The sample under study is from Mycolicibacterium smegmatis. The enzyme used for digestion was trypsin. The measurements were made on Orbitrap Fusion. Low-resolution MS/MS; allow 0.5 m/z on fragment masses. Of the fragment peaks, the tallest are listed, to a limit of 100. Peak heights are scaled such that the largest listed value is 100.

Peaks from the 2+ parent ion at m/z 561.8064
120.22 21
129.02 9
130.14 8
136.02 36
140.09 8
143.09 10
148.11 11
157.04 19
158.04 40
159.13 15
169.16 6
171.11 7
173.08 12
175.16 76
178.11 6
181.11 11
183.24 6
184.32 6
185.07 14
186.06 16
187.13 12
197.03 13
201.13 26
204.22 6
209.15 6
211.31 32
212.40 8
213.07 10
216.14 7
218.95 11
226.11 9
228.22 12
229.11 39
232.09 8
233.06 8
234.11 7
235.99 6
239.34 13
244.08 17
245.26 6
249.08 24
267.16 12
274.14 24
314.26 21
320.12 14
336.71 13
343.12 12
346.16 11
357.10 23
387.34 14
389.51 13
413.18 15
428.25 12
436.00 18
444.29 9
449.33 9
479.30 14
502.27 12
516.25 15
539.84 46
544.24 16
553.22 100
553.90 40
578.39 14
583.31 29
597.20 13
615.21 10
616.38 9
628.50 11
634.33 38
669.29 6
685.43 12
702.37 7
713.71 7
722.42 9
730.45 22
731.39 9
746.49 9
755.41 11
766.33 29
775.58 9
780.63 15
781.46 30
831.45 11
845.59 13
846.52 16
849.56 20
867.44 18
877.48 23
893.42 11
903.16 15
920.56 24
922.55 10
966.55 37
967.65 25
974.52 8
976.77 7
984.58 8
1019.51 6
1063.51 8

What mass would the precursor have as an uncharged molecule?
Take the m/z, subtract 1.00728, multiply what remains by 2, and you get 1121.598 Da.

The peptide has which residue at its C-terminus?
Arginine, i.e. R.

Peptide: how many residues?
9 amino acid residues.

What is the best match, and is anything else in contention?
RVTPEFFAR (0.99)

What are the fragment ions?
imm F = 120.22; y1 = 175.16; a2 = 228.22; y2-NH3 = 229.11; precursor-H2O²⁺ = 553.22; b5 = 583.31; y5 = 669.29; a6 = 702.37; b6 = 730.45; b6 M+1 = 731.39; y6 = 766.33; y7 = 867.44; b7 = 877.48; y8 = 966.55; y8 M+1 = 967.65

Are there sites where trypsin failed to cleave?
Uncut after R1; total 1.

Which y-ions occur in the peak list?
y1, y5, y6, y7 and y8.